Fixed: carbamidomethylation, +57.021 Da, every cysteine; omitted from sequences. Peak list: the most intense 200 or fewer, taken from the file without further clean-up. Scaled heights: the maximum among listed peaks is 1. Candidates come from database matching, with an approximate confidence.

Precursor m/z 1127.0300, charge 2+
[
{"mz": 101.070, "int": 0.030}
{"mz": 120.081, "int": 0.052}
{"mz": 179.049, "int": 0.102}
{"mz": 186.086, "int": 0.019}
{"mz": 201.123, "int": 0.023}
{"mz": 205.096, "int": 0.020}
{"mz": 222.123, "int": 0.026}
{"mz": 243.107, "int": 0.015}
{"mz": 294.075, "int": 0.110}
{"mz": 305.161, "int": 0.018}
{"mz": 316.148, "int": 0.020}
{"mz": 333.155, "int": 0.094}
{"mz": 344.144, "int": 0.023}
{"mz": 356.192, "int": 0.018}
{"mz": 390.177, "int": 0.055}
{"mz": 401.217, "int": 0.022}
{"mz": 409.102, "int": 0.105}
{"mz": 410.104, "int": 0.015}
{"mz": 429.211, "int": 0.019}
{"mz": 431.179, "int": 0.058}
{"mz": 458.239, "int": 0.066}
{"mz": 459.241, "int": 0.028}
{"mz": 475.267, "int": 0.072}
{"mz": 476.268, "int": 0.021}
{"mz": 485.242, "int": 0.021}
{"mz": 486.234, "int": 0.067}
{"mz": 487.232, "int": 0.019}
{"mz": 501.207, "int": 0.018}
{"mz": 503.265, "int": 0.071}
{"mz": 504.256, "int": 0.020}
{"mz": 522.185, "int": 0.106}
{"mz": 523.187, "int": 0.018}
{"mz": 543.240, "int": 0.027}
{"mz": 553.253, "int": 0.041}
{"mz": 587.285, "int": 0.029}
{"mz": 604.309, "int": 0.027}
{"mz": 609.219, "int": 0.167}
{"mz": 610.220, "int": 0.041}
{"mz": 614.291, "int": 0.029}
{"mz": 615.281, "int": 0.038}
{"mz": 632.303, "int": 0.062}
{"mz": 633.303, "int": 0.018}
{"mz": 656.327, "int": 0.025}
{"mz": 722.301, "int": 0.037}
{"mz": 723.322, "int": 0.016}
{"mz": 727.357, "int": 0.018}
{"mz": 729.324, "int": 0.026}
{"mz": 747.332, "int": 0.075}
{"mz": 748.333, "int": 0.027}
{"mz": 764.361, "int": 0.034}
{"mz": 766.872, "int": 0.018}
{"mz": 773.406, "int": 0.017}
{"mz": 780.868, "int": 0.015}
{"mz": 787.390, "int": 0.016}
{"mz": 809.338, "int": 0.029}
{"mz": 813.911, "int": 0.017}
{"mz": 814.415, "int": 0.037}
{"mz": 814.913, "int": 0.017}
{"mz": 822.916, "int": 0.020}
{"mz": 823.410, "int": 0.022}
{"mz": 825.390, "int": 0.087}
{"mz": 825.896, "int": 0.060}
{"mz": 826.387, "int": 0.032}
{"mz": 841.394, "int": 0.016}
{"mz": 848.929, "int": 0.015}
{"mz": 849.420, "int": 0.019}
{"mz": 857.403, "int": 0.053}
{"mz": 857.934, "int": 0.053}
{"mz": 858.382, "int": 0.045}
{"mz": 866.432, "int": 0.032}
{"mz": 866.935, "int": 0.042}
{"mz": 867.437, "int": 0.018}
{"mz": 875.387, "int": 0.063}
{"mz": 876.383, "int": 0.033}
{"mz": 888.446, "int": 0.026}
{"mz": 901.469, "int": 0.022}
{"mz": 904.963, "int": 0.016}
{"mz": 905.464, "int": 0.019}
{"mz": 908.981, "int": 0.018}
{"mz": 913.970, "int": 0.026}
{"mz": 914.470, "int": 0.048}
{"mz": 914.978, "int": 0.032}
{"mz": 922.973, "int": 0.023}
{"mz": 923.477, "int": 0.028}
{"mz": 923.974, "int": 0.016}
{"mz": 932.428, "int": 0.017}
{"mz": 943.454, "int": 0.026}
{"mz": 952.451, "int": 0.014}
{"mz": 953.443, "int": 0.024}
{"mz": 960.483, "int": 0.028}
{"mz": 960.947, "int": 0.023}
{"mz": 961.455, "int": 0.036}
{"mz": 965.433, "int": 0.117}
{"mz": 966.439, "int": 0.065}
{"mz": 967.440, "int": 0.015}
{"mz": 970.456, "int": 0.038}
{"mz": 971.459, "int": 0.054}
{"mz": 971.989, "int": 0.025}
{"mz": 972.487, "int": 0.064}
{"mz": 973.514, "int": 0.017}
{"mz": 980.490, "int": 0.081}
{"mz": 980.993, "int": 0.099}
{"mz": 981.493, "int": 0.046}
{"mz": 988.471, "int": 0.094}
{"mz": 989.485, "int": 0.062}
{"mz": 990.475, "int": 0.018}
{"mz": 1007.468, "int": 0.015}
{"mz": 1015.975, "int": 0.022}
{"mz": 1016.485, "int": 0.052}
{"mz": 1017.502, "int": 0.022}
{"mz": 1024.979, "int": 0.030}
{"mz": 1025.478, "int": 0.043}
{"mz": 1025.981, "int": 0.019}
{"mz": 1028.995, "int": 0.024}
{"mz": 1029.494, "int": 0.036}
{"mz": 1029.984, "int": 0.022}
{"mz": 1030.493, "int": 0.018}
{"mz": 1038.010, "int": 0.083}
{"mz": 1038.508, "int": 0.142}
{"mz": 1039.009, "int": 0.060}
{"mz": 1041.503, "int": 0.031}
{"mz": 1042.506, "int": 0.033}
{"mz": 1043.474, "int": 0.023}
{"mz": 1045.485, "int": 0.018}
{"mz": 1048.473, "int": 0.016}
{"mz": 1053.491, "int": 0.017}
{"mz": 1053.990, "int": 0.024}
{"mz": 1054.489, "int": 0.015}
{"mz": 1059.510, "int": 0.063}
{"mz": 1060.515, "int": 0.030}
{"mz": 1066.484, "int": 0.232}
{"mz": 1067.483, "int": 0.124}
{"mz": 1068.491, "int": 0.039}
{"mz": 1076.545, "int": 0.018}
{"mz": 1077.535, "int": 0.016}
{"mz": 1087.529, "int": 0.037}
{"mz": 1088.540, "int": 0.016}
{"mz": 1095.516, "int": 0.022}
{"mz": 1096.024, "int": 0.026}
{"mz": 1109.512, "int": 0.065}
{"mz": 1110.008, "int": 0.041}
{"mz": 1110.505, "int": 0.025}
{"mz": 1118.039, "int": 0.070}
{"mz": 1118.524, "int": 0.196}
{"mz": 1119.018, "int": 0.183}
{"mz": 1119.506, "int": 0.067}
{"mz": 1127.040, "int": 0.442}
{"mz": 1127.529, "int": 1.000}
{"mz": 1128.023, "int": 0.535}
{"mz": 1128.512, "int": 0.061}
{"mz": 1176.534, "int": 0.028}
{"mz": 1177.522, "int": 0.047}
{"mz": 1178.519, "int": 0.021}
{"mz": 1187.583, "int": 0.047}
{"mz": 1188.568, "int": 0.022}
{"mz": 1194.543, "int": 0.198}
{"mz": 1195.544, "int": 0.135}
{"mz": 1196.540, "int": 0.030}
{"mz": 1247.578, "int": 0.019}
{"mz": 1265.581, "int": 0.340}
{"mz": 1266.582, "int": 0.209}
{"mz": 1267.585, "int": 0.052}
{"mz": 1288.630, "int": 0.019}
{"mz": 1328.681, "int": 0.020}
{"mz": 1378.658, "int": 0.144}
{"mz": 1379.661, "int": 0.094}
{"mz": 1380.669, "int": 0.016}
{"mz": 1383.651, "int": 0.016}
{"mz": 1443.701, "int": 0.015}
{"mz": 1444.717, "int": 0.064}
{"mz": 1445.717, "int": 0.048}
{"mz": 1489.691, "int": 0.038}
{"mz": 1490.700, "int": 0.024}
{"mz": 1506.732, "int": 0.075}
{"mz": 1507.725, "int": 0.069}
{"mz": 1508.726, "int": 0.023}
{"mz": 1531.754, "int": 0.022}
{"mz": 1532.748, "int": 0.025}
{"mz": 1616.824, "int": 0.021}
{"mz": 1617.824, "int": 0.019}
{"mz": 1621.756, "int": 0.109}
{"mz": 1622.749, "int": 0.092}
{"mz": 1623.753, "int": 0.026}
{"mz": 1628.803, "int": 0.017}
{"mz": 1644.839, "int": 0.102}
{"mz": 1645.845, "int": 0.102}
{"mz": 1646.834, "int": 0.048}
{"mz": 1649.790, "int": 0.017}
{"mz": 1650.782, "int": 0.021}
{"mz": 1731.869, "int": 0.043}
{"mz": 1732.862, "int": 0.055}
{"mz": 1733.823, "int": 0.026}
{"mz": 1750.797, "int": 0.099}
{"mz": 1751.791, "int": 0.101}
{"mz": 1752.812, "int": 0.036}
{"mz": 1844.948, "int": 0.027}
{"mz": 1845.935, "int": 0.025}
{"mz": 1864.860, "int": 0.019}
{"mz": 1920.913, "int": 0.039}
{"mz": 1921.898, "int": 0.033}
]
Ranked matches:
- FGQGLEDQLAQTRSLSLDDC - firm, 98%
Molecular formula: C93H149N27O36S
Calculated mass: 2252.0379 Da
Error: +3.3 ppm
Matched intensity: 64%
Measured neutral mass: 2252.045 Da
Fragment ions: immonium Q = 101.070, immonium F = 120.081, y1+ = 179.049, int(GQ) = 186.086, int(SL) = 201.123, b2+ = 205.096, int(GQG) = 243.107, y2+ = 294.075, a3+ = 305.161, int(SLD) = 316.148, b3+ = 333.155, int(LDD) = 344.144, int(GQGL) = 356.192, b4+ = 390.177, y3+ = 409.102, y3+ 13C = 410.104, int(SLDD) = 431.179, a5+ = 475.267, a5+ 13C = 476.268, b5-NH3+ = 486.234, b5+ = 503.265, y4+ = 522.185, y4+ 13C = 523.187, a6+ = 604.309, y5+ = 609.219, y5+ 13C = 610.220, b6-H2O+ = 614.291, b6-NH3+ = 615.281, b6+ = 632.303, b6+ 13C = 633.303, y6+ = 722.301, b7-H2O+ = 729.324, b7+ = 747.332, b7+ 13C = 748.333, y7+ = 809.338, b15-H2O++ = 813.911, b15-NH3++ = 814.415, b15-NH3++ 13C = 814.913, b15++ = 822.916, b15++ 13C = 823.410, b16-NH3++ = 857.934, b16++ = 866.432, b16++ 13C = 866.935, b16++ 13C2 = 867.437, b8+ = 875.387, b8+ 13C = 876.383, b17-H2O++ = 913.970, b17-NH3++ = 914.470, b17-NH3++ 13C = 914.978, b17++ = 922.973, b17++ 13C = 923.477, b17++ 13C2 = 923.974, y16++ = 932.428, y17-NH3++ = 952.451, a9+ = 960.483, y17++ = 960.947, y17++ 13C = 961.455, y8+ = 965.433, y8+ 13C = 966.439, y8+ 13C2 = 967.440, b9-H2O+ = 970.456, b9-NH3+ = 971.459, b18-NH3++ = 971.989, b18++ = 980.490, b18++ 13C = 980.993, b18++ 13C2 = 981.493, b9+ = 988.471, y18-H2O++ = 1015.975, y18-H2O++ 13C = 1016.485, y18++ = 1024.979, y18++ 13C = 1025.478, y18++ 13C2 = 1025.981, b19-H2O++ = 1028.995, b19-NH3++ = 1029.494, b19++ = 1038.010, b19++ 13C = 1038.508, b19++ 13C2 = 1039.009, b10-H2O+ = 1041.503, b10-H2O+ 13C = 1042.506, y9-H2O+ = 1048.473, y19++ = 1053.491, y19++ 13C = 1053.990, y19++ 13C2 = 1054.489, b10+ = 1059.510, b10+ 13C = 1060.515, y9+ = 1066.484, y9+ 13C = 1067.483, y9+ 13C2 = 1068.491, prec-NH3++ = 1118.524, prec-NH3++ 13C = 1119.018, y10-H2O+ = 1176.534, y10-NH3+ = 1177.522, y10-NH3+ 13C = 1178.519, b11+ = 1187.583, y10+ = 1194.543, y10+ 13C = 1195.544, y10+ 13C2 = 1196.540, y11-H2O+ = 1247.578, y11+ = 1265.581, y11+ 13C = 1266.582, y11+ 13C2 = 1267.585, b12+ = 1288.630, y12+ = 1378.658, y12+ 13C = 1379.661, y12+ 13C2 = 1380.669, b13+ = 1444.717, b13+ 13C = 1445.717, y13-NH3+ = 1489.691, y13-NH3+ 13C = 1490.700, y13+ = 1506.732, y13+ 13C = 1507.725, y13+ 13C2 = 1508.726, b14+ = 1531.754, b14+ 13C = 1532.748, y14+ = 1621.756, y14+ 13C = 1622.749, y14+ 13C2 = 1623.753, b15+ = 1644.839, b15+ 13C = 1645.845, b15+ 13C2 = 1646.834, b16+ = 1731.869, b16+ 13C = 1732.862, y15+ = 1750.797, y15+ 13C = 1751.791, b17+ = 1844.948, y17+ = 1920.913

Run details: Sample conditions: run type: standard. Peptide fragmentation: HCD. Source: synthetic peptides.